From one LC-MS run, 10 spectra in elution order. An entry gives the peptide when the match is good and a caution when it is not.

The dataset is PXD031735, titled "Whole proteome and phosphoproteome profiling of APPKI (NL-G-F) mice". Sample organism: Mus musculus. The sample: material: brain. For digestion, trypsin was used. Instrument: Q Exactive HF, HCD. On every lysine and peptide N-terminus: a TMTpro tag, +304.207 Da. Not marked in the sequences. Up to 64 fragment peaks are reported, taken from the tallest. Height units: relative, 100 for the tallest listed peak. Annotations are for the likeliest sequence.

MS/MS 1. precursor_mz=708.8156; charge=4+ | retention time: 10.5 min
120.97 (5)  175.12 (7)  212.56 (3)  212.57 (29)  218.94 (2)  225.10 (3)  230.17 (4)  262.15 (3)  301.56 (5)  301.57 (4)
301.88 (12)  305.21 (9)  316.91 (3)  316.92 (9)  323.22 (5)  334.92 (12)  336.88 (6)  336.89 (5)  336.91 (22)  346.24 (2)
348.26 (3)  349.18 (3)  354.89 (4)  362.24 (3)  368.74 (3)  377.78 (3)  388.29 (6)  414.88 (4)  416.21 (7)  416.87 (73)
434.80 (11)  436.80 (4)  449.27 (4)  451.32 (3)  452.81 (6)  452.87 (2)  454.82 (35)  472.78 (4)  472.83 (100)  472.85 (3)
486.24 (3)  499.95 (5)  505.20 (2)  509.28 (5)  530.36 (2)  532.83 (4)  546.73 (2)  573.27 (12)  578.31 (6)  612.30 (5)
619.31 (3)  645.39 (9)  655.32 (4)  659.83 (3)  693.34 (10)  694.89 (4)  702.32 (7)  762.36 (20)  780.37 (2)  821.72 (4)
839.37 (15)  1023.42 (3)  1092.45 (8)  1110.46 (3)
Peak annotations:
175.12 y1
262.15 y2
349.18 y3
486.24 y4
573.27 y5
702.32 y6
839.37 y7
362.24 b1
449.27 b2
578.31 b3
693.34 b4
780.37 b5
1023.42 y9-H3PO4
762.36 b5-H2O
694.89 b8-H2O++
305.21 whole tag
Putative IDs:
- GSEDSPPKHS[Phospho]S[Phospho]N[Deamidated]HESHSSR as its M+1 isotope, probability 0.50
- GSEDS[Phospho]PPKHS[Phospho]SNHESHSSR as its M+2 isotope, probability 0.30
- GSEDS[Phospho]PPKHSS[Phospho]NHESHSSR as its M+2 isotope, probability 0.05

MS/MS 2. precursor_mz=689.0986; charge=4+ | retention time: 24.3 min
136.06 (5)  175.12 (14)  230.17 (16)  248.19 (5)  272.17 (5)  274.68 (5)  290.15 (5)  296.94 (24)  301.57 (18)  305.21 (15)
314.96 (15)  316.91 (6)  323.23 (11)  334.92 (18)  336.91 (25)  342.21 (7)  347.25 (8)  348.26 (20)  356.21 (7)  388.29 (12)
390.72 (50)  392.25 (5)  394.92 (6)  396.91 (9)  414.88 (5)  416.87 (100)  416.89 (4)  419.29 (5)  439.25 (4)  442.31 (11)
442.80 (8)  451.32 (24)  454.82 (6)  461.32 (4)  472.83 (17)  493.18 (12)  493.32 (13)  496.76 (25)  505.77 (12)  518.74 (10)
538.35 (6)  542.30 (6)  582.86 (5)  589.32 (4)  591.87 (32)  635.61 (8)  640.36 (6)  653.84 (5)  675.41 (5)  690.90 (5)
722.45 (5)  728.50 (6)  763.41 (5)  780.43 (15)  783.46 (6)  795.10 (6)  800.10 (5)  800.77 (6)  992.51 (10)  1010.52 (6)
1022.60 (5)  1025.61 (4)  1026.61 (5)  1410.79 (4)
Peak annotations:
175.12 y1
272.17 y2
763.41 y7
461.32 b1
356.21 b3++
780.43 b4-H3PO4
390.72 b4-H3PO4++
439.25 b5-H3PO4++
305.21 whole tag
Putative IDs:
- RYSS[Phospho]PHQS[Phospho]LLSIRGSLFSPR as its M+1 isotope, probability 0.35
- RYSS[Phospho]PHQSLLS[Phospho]IRGSLFSPR as its M+1 isotope, probability 0.25
- RYSS[Phospho]PHQSLLSIRGSLFS[Phospho]PR as its M+1 isotope, probability 0.05

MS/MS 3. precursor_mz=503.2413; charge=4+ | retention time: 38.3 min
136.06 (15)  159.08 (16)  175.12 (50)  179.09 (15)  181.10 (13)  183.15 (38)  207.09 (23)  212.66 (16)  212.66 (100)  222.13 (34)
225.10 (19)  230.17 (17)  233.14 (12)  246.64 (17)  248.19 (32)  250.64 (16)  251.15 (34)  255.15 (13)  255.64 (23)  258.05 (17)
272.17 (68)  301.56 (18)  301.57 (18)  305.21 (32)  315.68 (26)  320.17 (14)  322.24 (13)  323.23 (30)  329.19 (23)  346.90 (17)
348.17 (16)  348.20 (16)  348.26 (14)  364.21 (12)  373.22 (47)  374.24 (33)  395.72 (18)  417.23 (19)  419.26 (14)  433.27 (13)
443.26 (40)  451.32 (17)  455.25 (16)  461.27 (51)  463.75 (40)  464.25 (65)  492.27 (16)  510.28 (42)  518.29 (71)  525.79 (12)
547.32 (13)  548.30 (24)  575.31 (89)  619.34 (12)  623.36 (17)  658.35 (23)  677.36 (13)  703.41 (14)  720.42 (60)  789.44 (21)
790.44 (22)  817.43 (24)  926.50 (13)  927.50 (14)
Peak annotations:
175.12 y1
272.17 y2
373.22 y3
510.28 y4
255.64 y4++
623.36 y5
720.42 y6
255.15 y2-NH3
492.27 y4-H2O
246.64 y4-H2O++
789.44 y7-H3PO4
926.50 y8-H3PO4
463.75 y8-H3PO4++
461.27 b2-H3PO4
518.29 b3-H3PO4
575.31 b4-H3PO4
348.20 internal-PLH
305.21 whole tag
464.25 y8-H3PO4++ isotope
790.44 y7-H3PO4 isotope
927.50 y8-H3PO4 isotope
Putative IDs:
- S[Phospho]SGGTPLHS[Phospho]PLHTPR as its M+2 isotope, probability 0.65
- SS[Phospho]GGTPLHS[Phospho]PLHTPR as its M+2 isotope, probability 0.35

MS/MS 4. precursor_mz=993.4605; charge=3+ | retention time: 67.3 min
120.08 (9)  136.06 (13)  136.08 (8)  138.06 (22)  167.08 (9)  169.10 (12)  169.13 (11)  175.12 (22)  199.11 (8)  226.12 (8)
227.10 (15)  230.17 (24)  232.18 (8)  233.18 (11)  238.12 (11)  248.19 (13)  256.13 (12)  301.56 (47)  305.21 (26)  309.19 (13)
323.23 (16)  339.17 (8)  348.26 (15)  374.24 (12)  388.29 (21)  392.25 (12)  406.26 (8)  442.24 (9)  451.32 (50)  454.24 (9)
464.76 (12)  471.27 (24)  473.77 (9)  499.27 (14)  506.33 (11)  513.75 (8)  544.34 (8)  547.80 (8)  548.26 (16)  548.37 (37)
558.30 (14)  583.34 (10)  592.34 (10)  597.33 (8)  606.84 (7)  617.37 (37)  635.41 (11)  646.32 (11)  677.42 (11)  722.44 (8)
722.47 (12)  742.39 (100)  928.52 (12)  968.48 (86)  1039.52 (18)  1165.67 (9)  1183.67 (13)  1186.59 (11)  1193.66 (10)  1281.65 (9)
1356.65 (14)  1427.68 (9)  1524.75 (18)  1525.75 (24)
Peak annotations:
175.12 y1
471.27 y5
558.30 y6
742.39 y8
968.48 y10
1039.52 y11
1186.59 y12
392.25 b1
513.75 b6++
454.24 y5-NH3
1356.65 y14-CH4SO
1524.75 y16-CH4SO
617.37 b3-H3PO4
309.19 b3-H3PO4++
928.52 b6-H3PO4
464.76 b6-H3PO4++
548.26 b7-H3PO4++
646.32 b9-H3PO4++
226.12 internal-PGA
238.12 internal-PAS-H2O
256.13 internal-PAS
120.08 immonium F
305.21 whole tag
1525.75 y16-CH4SO isotope
Putative IDs:
- SRS[Phospho]PVDS[Phospho]PVPASM[Oxidation]FAPEPSSPGAAR as its M+1 isotope, probability 0.95
Bond coverage: 9 of 24

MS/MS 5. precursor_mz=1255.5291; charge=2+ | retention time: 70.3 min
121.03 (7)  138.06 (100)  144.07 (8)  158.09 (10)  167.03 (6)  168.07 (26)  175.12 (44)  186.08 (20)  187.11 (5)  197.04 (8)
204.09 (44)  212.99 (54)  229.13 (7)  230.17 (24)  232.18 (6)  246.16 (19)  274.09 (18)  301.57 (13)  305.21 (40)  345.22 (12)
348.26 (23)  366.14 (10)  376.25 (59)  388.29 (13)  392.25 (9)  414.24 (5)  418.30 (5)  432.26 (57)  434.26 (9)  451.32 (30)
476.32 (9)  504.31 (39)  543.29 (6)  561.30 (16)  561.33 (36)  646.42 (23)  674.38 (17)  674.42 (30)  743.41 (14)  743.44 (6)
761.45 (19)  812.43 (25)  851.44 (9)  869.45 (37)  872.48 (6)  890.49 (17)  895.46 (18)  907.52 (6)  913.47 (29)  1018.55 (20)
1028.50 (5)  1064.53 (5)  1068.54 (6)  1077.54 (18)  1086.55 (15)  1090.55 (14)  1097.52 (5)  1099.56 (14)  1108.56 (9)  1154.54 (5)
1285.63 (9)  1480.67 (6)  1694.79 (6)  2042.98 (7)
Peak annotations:
175.12 y1
246.16 y2
345.22 y3
432.26 y4
561.30 y5
674.38 y6
376.25 b1
504.31 b2
561.33 b3
674.42 b4
761.45 b5
890.49 b6
1018.55 b7
158.09 y1-NH3
229.13 y2-NH3
414.24 y4-H2O
543.29 y5-H2O
743.41 y7-H3PO4
743.44 b5-H2O
872.48 b6-H2O
348.26 a1
476.32 a2
646.42 a4
305.21 whole tag
Putative IDs:
- AQGLSEQTS[Phospho]DTS[Phospho]S[Phospho]LESVAR, probability 0.35
- AQGLSEQT[Phospho]SDTS[Phospho]S[Phospho]LESVAR, probability 0.20
- AQGLSEQTS[Phospho]DT[Phospho]SS[Phospho]LESVAR, probability 0.10
- AQGLSEQTSDT[Phospho]S[Phospho]S[Phospho]LESVAR, probability 0.10

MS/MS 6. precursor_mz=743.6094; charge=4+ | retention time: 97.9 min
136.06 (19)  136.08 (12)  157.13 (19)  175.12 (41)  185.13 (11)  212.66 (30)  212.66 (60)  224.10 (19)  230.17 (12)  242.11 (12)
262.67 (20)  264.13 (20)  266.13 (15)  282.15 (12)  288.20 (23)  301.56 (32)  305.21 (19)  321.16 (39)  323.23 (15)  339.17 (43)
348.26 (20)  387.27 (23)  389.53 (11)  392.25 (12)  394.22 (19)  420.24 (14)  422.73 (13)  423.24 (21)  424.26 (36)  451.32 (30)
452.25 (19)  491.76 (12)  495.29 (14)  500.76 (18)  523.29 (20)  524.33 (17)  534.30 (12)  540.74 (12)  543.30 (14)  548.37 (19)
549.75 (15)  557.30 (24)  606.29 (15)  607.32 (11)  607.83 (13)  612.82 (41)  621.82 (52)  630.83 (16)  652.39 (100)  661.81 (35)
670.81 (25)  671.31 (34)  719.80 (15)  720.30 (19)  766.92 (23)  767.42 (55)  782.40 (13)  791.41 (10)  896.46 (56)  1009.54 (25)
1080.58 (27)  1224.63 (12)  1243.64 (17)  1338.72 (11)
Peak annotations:
175.12 y1
288.20 y2
387.27 y3
524.33 y4
262.67 y4++
652.39 y6
767.42 y7
896.46 y8
1009.54 y9
1080.58 y10
719.80 b9++
394.22 b4-H3PO4++
422.73 b5-H3PO4++
549.75 b7-H3PO4++
606.29 b8-H3PO4++
670.81 b9-H3PO4++
224.10 internal-PSG-H2O
242.11 internal-PSG
264.13 internal-PPS-H2O
266.13 internal-GAH
282.15 internal-PPS
339.17 internal-PPSG
452.25 internal-PPSGL
523.29 internal-PPSGLA
305.21 whole tag
423.24 b5-H3PO4++ isotope
671.31 b9-H3PO4++ isotope
720.30 b9++ isotope
Putative IDs:
- RQES[Phospho]GSS[Phospho]LEPPSGLALEDGAHVLR as its M+2 isotope, probability 0.65
- RQES[Phospho]GS[Phospho]SLEPPSGLALEDGAHVLR as its M+2 isotope, probability 0.30

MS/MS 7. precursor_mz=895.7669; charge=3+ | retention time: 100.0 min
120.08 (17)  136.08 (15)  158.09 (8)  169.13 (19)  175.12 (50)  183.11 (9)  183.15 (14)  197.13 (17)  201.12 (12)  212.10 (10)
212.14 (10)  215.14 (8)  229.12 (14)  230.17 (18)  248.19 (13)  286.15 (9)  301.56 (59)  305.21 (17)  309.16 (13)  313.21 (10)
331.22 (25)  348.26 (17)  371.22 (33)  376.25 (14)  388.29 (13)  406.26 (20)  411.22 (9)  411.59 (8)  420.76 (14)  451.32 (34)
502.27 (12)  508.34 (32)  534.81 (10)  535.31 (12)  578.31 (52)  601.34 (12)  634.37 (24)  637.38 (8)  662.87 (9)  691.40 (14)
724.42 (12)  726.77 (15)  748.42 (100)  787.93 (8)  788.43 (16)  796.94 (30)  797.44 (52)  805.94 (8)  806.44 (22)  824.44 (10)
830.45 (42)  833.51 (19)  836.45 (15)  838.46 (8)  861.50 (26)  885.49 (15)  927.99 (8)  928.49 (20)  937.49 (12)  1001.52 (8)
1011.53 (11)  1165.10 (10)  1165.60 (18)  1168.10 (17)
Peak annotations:
175.12 y1
502.27 y4
601.34 y5
885.49 y8
406.26 b1
634.37 b3
158.09 y1-NH3
286.15 y2-NH3
1011.53 y10-H3PO4
1165.60 b8-H3PO4
120.08 immonium F
305.21 whole tag
Putative IDs:
- TIDFDS[Phospho]LSVGRGS[Phospho]GQVVAQQR as its M+1 isotope, probability 0.65
- TIDFDSLS[Phospho]VGRGS[Phospho]GQVVAQQR as its M+1 isotope, probability 0.15
- TIDFDS[Phospho]LS[Phospho]VGRGSGQVVAQQR as its M+1 isotope, probability 0.10

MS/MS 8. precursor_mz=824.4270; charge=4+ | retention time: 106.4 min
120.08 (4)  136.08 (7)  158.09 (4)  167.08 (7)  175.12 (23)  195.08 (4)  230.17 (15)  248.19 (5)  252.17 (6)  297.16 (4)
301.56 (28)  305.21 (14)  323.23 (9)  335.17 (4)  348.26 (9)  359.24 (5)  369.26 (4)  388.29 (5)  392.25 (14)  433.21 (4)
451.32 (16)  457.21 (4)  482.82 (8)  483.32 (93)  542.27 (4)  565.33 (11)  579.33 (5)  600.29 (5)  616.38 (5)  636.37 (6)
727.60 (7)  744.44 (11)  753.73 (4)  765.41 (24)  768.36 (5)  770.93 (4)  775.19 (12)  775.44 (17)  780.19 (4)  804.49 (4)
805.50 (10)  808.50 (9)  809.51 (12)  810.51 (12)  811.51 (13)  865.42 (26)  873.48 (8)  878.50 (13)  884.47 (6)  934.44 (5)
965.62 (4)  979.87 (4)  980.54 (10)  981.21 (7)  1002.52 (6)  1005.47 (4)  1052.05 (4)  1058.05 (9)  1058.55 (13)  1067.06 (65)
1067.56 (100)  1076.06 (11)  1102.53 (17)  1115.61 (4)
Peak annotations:
175.12 y1
359.24 y3
616.38 y6
744.44 y7
873.48 y8
1002.52 y9
1115.61 y10
369.26 b1++
965.62 b3
483.32 b3++
158.09 y1-NH3
884.47 y16-H3PO4++
297.16 internal-PAQ
305.21 whole tag
Putative IDs:
- KLDPAQS[Phospho]AS[Phospho]RENLLEEQGSIALR as its M+1 isotope, probability 0.90
Bond coverage: 9 of 22

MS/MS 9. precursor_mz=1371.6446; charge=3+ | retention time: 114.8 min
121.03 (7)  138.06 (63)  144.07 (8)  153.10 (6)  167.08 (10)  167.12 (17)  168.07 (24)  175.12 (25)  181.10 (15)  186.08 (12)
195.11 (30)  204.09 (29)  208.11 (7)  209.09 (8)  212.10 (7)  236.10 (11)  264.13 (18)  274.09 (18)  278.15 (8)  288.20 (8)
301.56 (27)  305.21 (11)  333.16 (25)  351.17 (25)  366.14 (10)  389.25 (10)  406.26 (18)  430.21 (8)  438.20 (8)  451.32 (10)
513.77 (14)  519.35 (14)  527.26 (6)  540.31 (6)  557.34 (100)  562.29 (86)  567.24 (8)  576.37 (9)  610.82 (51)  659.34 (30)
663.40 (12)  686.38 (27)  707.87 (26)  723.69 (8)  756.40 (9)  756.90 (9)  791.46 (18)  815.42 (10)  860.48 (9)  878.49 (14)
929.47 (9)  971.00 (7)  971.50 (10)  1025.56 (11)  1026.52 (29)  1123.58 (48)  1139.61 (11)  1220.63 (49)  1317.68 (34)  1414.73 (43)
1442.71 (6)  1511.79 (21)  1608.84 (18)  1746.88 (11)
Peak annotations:
175.12 y1
288.20 y2
389.25 y3
557.34 y5
686.38 y6
815.42 y7
929.47 y8
1026.52 y9
513.77 y9++
1123.58 y10
562.29 y10++
1220.63 y11
610.82 y11++
1317.68 y12
659.34 y12++
1414.73 y13
707.87 y13++
1511.79 y14
756.40 y14++
1608.84 y15
406.26 b1
519.35 b2
576.37 b3
663.40 b4
791.46 b5
878.49 b6
1025.56 b7
1139.61 b8
1442.71 b11
540.31 y5-NH3
860.48 b6-H2O
167.12 internal-PP-CO
195.11 internal-PP
212.10 internal-PN
438.20 internal-PPNE
567.24 internal-PPNEE
305.21 whole tag
756.90 y14++ isotope
Putative IDs:
- TLGSQSFNTSDSTMLT[Phospho]PPSS[Phospho]PPPPPPPNEEPATLR as its M+1 isotope, probability 0.25
- TLGSQSFNTSDS[Phospho]TMLTPPSS[Phospho]PPPPPPPNEEPATLR as its M+1 isotope, probability 0.15
- TLGSQSFNTSDS[Phospho]TMLT[Phospho]PPSSPPPPPPPNEEPATLR as its M+1 isotope, probability 0.10
- TLGSQSFNTSDST[Phospho]MLTPPSS[Phospho]PPPPPPPNEEPATLR as its M+1 isotope, probability 0.10

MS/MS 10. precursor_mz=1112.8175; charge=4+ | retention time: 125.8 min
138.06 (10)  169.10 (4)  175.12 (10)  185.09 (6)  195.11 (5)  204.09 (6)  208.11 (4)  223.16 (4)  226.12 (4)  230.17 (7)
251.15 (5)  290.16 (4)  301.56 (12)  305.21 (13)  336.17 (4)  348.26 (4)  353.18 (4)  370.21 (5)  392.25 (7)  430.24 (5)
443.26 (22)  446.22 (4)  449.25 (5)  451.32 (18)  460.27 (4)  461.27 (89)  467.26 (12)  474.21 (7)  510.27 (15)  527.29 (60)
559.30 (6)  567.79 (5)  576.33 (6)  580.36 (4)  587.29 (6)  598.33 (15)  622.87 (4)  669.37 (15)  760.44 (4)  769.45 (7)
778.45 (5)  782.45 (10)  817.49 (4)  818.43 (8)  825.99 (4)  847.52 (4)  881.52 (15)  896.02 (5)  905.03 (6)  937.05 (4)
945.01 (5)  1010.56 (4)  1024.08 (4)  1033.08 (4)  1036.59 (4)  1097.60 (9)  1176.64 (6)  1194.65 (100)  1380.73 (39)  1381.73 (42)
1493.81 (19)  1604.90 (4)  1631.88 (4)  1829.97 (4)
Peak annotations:
175.12 y1
430.24 y4
527.29 y5
598.33 y6
669.37 y7
782.45 y8
881.52 y9
1010.56 y10
1097.60 y11
1194.65 y12
1380.73 y13
1493.81 y14
392.25 b1
567.79 b7++
818.43 b12++
510.27 y5-NH3
1176.64 y12-H2O
461.27 b2-H3PO4
1036.59 b7-H3PO4
769.45 b12-H3PO4++
825.99 b13-H3PO4++
905.03 b15-H3PO4++
945.01 b15-H2O++
169.10 internal-AP
185.09 internal-PS
195.11 internal-PP
223.16 internal-HL-CO
226.12 internal-PQ
251.15 internal-HL
336.17 internal-PTH
353.18 internal-APPS
449.25 internal-PTHL
576.33 internal-PPRPQ
305.21 whole tag
1381.73 y13 isotope
Putative IDs:
- SS[Phospho]PPRPQPPPPLLGTVSS[Phospho]PSSSPTHLWPSEVIAAPPSAR as its M+2 isotope, probability 0.30
- SS[Phospho]PPRPQPPPPLLGTVSSPSSS[Phospho]PTHLWPSEVIAAPPSAR as its M+2 isotope, probability 0.25
- SS[Phospho]PPRPQPPPPLLGTVSSPSS[Phospho]SPTHLWPSEVIAAPPSAR as its M+2 isotope, probability 0.10
- SS[Phospho]PPRPQPPPPLLGTVSSPS[Phospho]SSPTHLWPSEVIAAPPSAR as its M+2 isotope, probability 0.05